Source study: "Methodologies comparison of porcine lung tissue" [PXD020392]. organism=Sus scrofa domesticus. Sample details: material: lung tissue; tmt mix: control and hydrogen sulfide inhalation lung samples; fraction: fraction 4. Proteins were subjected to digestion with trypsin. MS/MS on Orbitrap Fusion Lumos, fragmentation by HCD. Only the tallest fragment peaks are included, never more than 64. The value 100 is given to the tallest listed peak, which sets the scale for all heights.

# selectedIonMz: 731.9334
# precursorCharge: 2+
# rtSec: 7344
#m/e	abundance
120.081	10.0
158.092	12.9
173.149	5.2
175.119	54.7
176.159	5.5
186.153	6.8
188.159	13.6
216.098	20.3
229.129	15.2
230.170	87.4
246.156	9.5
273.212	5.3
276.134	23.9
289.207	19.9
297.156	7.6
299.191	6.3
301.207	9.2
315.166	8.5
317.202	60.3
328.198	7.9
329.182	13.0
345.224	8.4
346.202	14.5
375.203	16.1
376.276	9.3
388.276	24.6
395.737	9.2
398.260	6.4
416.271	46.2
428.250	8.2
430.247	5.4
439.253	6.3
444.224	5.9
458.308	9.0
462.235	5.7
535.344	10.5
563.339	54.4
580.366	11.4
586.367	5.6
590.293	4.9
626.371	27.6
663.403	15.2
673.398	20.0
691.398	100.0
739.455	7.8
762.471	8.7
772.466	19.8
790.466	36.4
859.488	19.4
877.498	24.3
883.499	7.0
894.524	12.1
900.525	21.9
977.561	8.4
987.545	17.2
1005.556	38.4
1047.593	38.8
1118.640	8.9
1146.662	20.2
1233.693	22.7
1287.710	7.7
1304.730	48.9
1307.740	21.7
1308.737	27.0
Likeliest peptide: (tmt)-SVFQVSQIVAR
Confidence: 99%
Alternatives: none
PTMs: a TMT 6/10/11-plex tag on the N-terminus
Molecular formula: C63[13C]4H112N17[15N]O18
Calculated monoisotopic mass: 1461.8507 Da
Mass error: +1.1 ppm
Matched intensity: 76%
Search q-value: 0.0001
Neutral mass: 1461.852 Da
Residues the ladder does not order: none
Assignments: [(120.081, "immonium F"), (158.092, "y1-NH3"), (175.119, "y1"), (216.098, "internal SQ"), (229.129, "y2-NH3"), (230.170, "intact tag"), (246.156, "y2"), (276.134, "internal FQ"), (289.207, "a1"), (297.156, "internal QVS-H2O"), (315.166, "internal QVS"), (317.202, "b1"), (328.198, "y3-NH3"), (329.182, "internal SQI"), (345.224, "y3"), (375.203, "internal VFQ"), (388.276, "a2"), (398.260, "b2-H2O"), (416.271, "b2"), (428.250, "internal VSQI"), (458.308, "y4"), (462.235, "internal FQVS"), (535.344, "a3"), (563.339, "b3"), (586.367, "y5"), (663.403, "a4"), (673.398, "y6"), (691.398, "b4"), (762.471, "a5"), (772.466, "y7"), (790.466, "b5"), (859.488, "b6-H2O"), (877.498, "b6"), (883.499, "y8-NH3"), (900.525, "y8"), (977.561, "a7"), (987.545, "b7-H2O"), (1005.556, "b7"), (1047.593, "y9"), (1118.640, "b8"), (1146.662, "y10")]